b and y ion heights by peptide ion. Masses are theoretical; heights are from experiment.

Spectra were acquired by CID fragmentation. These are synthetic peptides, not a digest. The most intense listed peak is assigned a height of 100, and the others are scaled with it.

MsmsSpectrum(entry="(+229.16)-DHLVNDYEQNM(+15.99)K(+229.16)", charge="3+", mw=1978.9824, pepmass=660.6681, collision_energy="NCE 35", ms2=[
    (262.159, 3, "y2 2+"),
    (298.174, 5, "b3 2+"),
    (319.181, 11, "y3 2+"),
    (345.197, 3, "b1"),
    (347.708, 12, "b4 2+"),
    (376.276, 46, "y1"),
    (383.210, 21, "y4 2+"),
    (404.729, 15, "b5 2+"),
    (447.731, 7, "y5 2+"),
    (462.243, 100, "b6 2+"),
    (482.256, 14, "b2"),
    (523.311, 45, "y2"),
    (529.263, 51, "y6 2+"),
    (543.775, 47, "b7 2+"),
    (586.776, 6, "y7 2+"),
    (595.340, 21, "b3"),
    (608.296, 97, "b8 2+"),
    (637.354, 71, "y3"),
    (643.798, 35, "y8 2+"),
    (672.325, 67, "b9 2+"),
    (693.332, 7, "y9 2+"),
    (694.409, 35, "b4"),
    (729.347, 67, "b10 2+"),
    (749.874, 6, "y10 2+"),
    (765.413, 41, "y4"),
    (802.864, 64, "b11 2+"),
    (808.451, 9, "b5"),
    (818.404, 3, "y11 2+"),
    (894.455, 25, "y5"),
    (923.478, 27, "b6"),
    (1057.519, 7, "y6"),
    (1086.542, 17, "b7"),
    (1172.546, 2, "y7"),
    (1215.584, 21, "b8"),
    (1286.588, 3, "y8"),
    (1343.643, 5, "b9")
])

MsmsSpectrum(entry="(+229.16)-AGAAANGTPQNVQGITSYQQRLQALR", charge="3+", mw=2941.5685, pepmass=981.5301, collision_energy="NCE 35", ms2=[
    (301.207, 12, "b1"),
    (358.229, 11, "b2"),
    (359.240, 6, "y3"),
    (429.266, 31, "b3"),
    (487.299, 7, "y4"),
    (500.303, 28, "b4"),
    (506.804, 3, "y8 2+"),
    (571.340, 18, "b5"),
    (588.336, 7, "y9 2+"),
    (600.383, 7, "y5"),
    (631.852, 9, "y10 2+"),
    (682.376, 7, "y11 2+"),
    (685.383, 28, "b6"),
    (742.405, 16, "b7"),
    (756.484, 1, "y6"),
    (767.428, 16, "y13 2+"),
    (843.452, 88, "b8"),
    (880.992, 16, "y15 2+"),
    (884.542, 5, "y7"),
    (938.013, 4, "y16 2+"),
    (940.505, 6, "b9"),
    (1002.043, 4, "y17 2+"),
    (1012.601, 9, "y8"),
    (1050.569, 92, "y18 2+"),
    (1068.564, 8, "b10"),
    (1101.093, 11, "y19 2+"),
    (1129.604, 44, "y20 2+"),
    (1172.104, 10, "b21 2+"),
    (1175.664, 1, "y9"),
    (1182.606, 12, "b11"),
    (1186.625, 62, "y21 2+"),
    (1222.144, 74, "y22 2+"),
    (1228.646, 13, "b22 2+"),
    (1257.662, 47, "y23 2+"),
    (1262.696, 5, "y10"),
    (1281.675, 12, "b12"),
    (1293.181, 17, "y24 2+"),
    (1321.692, 100, "y25 2+"),
    (1328.194, 40, "b24 2+"),
    (1363.744, 5, "y11"),
    (1384.736, 38, "b25 2+"),
    (1409.733, 2, "b13"),
    (1466.755, 3, "b14"),
    (1476.828, 3, "y12"),
    (1579.839, 3, "b15"),
    (1661.908, 2, "y14"),
    (1680.887, 2, "b16")
])

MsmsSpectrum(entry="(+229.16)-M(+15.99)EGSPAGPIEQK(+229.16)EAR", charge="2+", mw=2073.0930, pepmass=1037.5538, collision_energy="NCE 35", ms2=[
    (375.199, 4, "y3"),
    (377.206, 4, "b1"),
    (506.248, 17, "b2"),
    (563.270, 6, "b3"),
    (600.351, 2, "y8 2+"),
    (650.302, 32, "b4"),
    (712.907, 34, "y11 2+"),
    (732.457, 6, "y4"),
    (747.354, 4, "b5"),
    (756.423, 6, "y12 2+"),
    (784.933, 49, "y13 2+"),
    (818.392, 26, "b6"),
    (849.455, 15, "y14 2+"),
    (850.458, 2, "b12 2+"),
    (860.515, 57, "y5"),
    (875.413, 13, "b7"),
    (914.979, 11, "b13 2+"),
    (950.498, 6, "b14 2+"),
    (972.466, 6, "b8"),
    (989.558, 51, "y6"),
    (1085.550, 6, "b9"),
    (1102.642, 2, "y7"),
    (1199.695, 21, "y8"),
    (1214.592, 26, "b10"),
    (1256.716, 45, "y9"),
    (1327.753, 9, "y10"),
    (1342.651, 9, "b11"),
    (1424.806, 100, "y11"),
    (1511.838, 15, "y12"),
    (1568.859, 60, "y13"),
    (1697.902, 21, "y14"),
    (1699.909, 4, "b12"),
    (1828.952, 19, "b13"),
    (1899.989, 13, "b14")
])

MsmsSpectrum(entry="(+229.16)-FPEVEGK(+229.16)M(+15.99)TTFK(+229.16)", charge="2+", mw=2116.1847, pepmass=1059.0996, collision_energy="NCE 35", ms2=[
    (376.276, 20, "y1"),
    (377.239, 10, "b1"),
    (474.291, 1, "b2"),
    (523.344, 9, "y2"),
    (603.334, 20, "b3"),
    (615.370, 1, "y6 2+"),
    (623.366, 3, "b7 2+"),
    (624.392, 7, "y3"),
    (643.881, 12, "y7 2+"),
    (696.883, 3, "b8 2+"),
    (702.402, 6, "b4"),
    (708.402, 2, "y8 2+"),
    (725.440, 13, "y4"),
    (747.407, 2, "b9 2+"),
    (757.936, 14, "y9 2+"),
    (831.445, 32, "b5"),
    (871.465, 100, "b11 2+"),
    (872.475, 2, "y5"),
    (888.466, 4, "b6"),
    (1245.724, 10, "b7"),
    (1286.754, 14, "y7"),
    (1415.797, 9, "y8"),
    (1493.807, 2, "b9"),
    (1514.865, 7, "y9"),
    (1594.855, 5, "b10"),
    (1740.961, 28, "y11"),
    (1741.923, 21, "b11")
])

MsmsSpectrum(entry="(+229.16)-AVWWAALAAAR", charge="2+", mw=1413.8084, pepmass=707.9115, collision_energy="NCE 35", ms2=[
    (246.156, 4, "y2"),
    (301.207, 62, "b1"),
    (317.193, 5, "y3"),
    (388.230, 8, "y4"),
    (400.276, 73, "b2"),
    (501.314, 9, "y5"),
    (508.277, 2, "y9 2+"),
    (557.811, 11, "y10 2+"),
    (572.352, 28, "y6"),
    (586.355, 42, "b3"),
    (643.389, 76, "y7"),
    (772.434, 28, "b4"),
    (829.468, 71, "y8"),
    (843.471, 27, "b5"),
    (914.509, 51, "b6"),
    (1015.547, 100, "y9"),
    (1027.593, 19, "b7"),
    (1098.630, 23, "b8"),
    (1114.616, 45, "y10"),
    (1169.667, 19, "b9"),
    (1240.704, 11, "b10")
])

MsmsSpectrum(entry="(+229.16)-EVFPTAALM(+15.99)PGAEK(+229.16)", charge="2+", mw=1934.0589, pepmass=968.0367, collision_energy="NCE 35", ms2=[
    (359.213, 23, "b1"),
    (376.276, 13, "y1"),
    (458.281, 33, "b2"),
    (505.318, 6, "y2"),
    (576.355, 5, "y3"),
    (605.350, 73, "b3"),
    (633.377, 6, "y4"),
    (665.866, 4, "y11 2+"),
    (702.402, 3, "b4"),
    (730.430, 100, "y5"),
    (739.400, 4, "y12 2+"),
    (788.934, 1, "y13 2+"),
    (803.450, 9, "b5"),
    (874.487, 21, "b6"),
    (877.465, 16, "y6"),
    (945.524, 26, "b7"),
    (990.549, 9, "y7"),
    (1058.608, 34, "b8"),
    (1061.586, 14, "y8"),
    (1132.623, 7, "y9"),
    (1205.644, 46, "b9"),
    (1233.671, 4, "y10"),
    (1330.724, 61, "y11"),
    (1359.718, 1, "b11"),
    (1430.755, 4, "b12"),
    (1477.792, 18, "y12"),
    (1559.798, 9, "b13"),
    (1576.861, 7, "y13")
])

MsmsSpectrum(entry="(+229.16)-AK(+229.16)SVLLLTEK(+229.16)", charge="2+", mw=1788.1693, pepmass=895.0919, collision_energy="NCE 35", ms2=[
    (301.207, 5, "b1"),
    (376.276, 86, "y1"),
    (473.313, 2, "y6 2+"),
    (479.328, 14, "b5 2+"),
    (505.318, 33, "y2"),
    (535.871, 24, "b6 2+"),
    (592.413, 12, "b7 2+"),
    (606.366, 67, "y3"),
    (642.936, 10, "b8 2+"),
    (658.465, 50, "b2"),
    (707.458, 12, "b9 2+"),
    (719.450, 71, "y4"),
    (745.497, 81, "b3"),
    (832.534, 60, "y5"),
    (844.566, 62, "b4"),
    (945.618, 50, "y6"),
    (957.650, 86, "b5"),
    (1044.687, 24, "y7"),
    (1070.734, 100, "b6"),
    (1131.719, 43, "y8"),
    (1183.818, 76, "b7"),
    (1284.865, 31, "b8"),
    (1413.908, 40, "b9"),
    (1488.977, 10, "y9")
])

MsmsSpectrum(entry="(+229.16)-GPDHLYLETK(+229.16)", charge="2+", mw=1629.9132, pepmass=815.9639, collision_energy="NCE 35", ms2=[
    (287.192, 6, "b1"),
    (375.211, 3, "b5 2+"),
    (376.276, 31, "y1"),
    (384.244, 2, "b2"),
    (477.323, 27, "y2"),
    (498.302, 5, "y6 2+"),
    (499.271, 100, "b3"),
    (513.284, 2, "b7 2+"),
    (566.832, 5, "y7 2+"),
    (577.806, 23, "b8 2+"),
    (606.366, 19, "y3"),
    (624.345, 3, "y8 2+"),
    (636.330, 16, "b4"),
    (672.872, 6, "y9 2+"),
    (719.450, 16, "y4"),
    (749.414, 16, "b5"),
    (882.513, 28, "y5"),
    (912.478, 11, "b6"),
    (995.597, 16, "y6"),
    (1025.562, 8, "b7"),
    (1132.656, 92, "y7"),
    (1154.604, 62, "b8"),
    (1247.683, 2, "y8"),
    (1255.652, 5, "b9"),
    (1344.736, 5, "y9")
])

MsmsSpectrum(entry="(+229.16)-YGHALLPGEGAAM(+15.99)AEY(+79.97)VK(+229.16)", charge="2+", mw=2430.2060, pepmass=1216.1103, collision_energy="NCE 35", ms2=[
    (376.276, 2, "y1"),
    (393.234, 1, "b1"),
    (450.255, 2, "b2"),
    (475.344, 1, "y2"),
    (587.314, 6, "b3"),
    (658.351, 10, "b4"),
    (718.374, 3, "y3"),
    (771.435, 20, "b5"),
    (857.427, 3, "b15 2+"),
    (884.519, 43, "b6"),
    (918.453, 3, "y5"),
    (1038.593, 1, "b8"),
    (1065.489, 2, "y6"),
    (1136.526, 16, "y7"),
    (1167.636, 100, "b9"),
    (1264.585, 4, "y9"),
    (1295.695, 3, "b11"),
    (1366.732, 2, "b12"),
    (1450.649, 10, "y11"),
    (1547.701, 19, "y12"),
    (1660.786, 1, "y13"),
    (1713.847, 1, "b15"),
    (1773.870, 1, "y14")
])

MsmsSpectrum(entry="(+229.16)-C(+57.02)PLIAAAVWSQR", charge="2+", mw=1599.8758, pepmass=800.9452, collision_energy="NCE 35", ms2=[
    (390.210, 37, "y3"),
    (487.254, 2, "b2"),
    (576.289, 6, "y4"),
    (600.338, 15, "b3"),
    (675.357, 6, "y5"),
    (713.422, 21, "b4"),
    (746.394, 7, "y6"),
    (784.459, 13, "b5"),
    (817.432, 9, "y7"),
    (855.496, 10, "b6"),
    (888.469, 28, "y8"),
    (926.533, 15, "b7"),
    (1001.553, 14, "y9"),
    (1025.602, 18, "b8"),
    (1114.637, 3, "y10"),
    (1211.690, 100, "y11"),
    (1298.713, 2, "b10"),
    (1426.771, 3, "b11")
])

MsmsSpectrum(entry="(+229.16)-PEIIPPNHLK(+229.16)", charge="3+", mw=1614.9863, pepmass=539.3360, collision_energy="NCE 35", ms2=[
    (313.713, 10, "y3 2+"),
    (370.734, 1, "y4 2+"),
    (376.276, 36, "y1"),
    (419.261, 4, "y5 2+"),
    (456.266, 6, "b2"),
    (467.787, 100, "y6 2+"),
    (489.360, 31, "y2"),
    (524.329, 10, "y7 2+"),
    (564.324, 24, "b8 2+"),
    (569.350, 19, "b3"),
    (580.871, 2, "y8 2+"),
    (620.866, 11, "b9 2+"),
    (626.419, 9, "y3"),
    (682.434, 68, "b4"),
    (740.462, 4, "y4"),
    (779.486, 1, "b5"),
    (837.514, 9, "y5"),
    (934.567, 3, "y6"),
    (990.582, 10, "b7")
])

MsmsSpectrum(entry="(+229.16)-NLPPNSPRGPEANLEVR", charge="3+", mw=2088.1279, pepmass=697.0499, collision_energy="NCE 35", ms2=[
    (274.187, 35, "y2"),
    (344.213, 27, "b1"),
    (351.201, 2, "y6 2+"),
    (403.230, 1, "y3"),
    (415.722, 1, "y7 2+"),
    (457.297, 35, "b2"),
    (464.248, 3, "y8 2+"),
    (492.759, 3, "y9 2+"),
    (516.314, 4, "y4"),
    (553.319, 12, "b8 2+"),
    (554.350, 6, "b3"),
    (570.810, 2, "y10 2+"),
    (581.830, 6, "b9 2+"),
    (619.336, 7, "y11 2+"),
    (630.357, 9, "y5"),
    (651.403, 8, "b4"),
    (662.852, 8, "y12 2+"),
    (701.394, 9, "y6"),
    (719.873, 3, "y13 2+"),
    (730.396, 8, "b12 2+"),
    (765.446, 8, "b5"),
    (768.400, 6, "y14 2+"),
    (787.418, 27, "b13 2+"),
    (816.926, 79, "y15 2+"),
    (830.437, 7, "y7"),
    (843.960, 21, "b14 2+"),
    (852.478, 8, "b6"),
    (873.468, 17, "y16 2+"),
    (908.481, 100, "b15 2+"),
    (927.489, 12, "y8"),
    (949.530, 4, "b7"),
    (958.015, 23, "b16 2+"),
    (984.511, 12, "y9"),
    (1237.665, 1, "y11")
])